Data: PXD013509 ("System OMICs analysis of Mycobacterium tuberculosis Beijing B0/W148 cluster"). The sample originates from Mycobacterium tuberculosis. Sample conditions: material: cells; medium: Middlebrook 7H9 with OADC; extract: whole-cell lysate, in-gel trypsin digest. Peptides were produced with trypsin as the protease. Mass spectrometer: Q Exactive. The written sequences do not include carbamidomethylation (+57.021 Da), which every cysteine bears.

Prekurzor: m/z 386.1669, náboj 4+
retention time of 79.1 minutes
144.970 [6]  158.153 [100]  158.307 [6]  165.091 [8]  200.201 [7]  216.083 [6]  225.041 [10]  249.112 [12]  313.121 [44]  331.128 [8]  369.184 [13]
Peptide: QSDGSWTVTMCNR, 0.60
Observed mass: 1540.638 Da
Matched peaks: b3 = 331.128